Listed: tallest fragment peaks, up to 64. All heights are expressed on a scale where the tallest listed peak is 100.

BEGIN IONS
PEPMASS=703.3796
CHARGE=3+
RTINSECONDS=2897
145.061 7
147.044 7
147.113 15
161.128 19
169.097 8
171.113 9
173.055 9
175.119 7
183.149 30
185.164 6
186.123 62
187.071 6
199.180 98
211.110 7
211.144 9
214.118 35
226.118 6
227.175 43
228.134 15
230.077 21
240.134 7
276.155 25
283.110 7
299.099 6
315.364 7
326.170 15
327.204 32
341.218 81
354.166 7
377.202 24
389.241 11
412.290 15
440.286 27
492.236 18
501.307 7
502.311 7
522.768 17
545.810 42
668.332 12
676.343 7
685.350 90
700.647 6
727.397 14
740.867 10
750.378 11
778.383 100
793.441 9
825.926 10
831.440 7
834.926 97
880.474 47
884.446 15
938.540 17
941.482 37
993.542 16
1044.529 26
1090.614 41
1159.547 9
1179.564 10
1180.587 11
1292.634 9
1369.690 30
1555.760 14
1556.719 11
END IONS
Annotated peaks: no ion series assigned
ID: no peptide assigned
Measured neutral mass: 2107.117 Da

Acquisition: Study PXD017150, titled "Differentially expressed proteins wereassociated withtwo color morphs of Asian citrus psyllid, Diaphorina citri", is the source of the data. Derived from Diaphorina citri. The study compares protein profiles of blue and non-blue (gray and yellow) color morphs of the Asian citrus psyllid, which differ in flight capacity and in how efficiently they transmit the Huanglongbing-associated bacterium. It also asks how infection with that bacterium changes the abundance of immunity-related proteins in each morph. The proteins underwent trypsin digestion. Instrument: Q Exactive.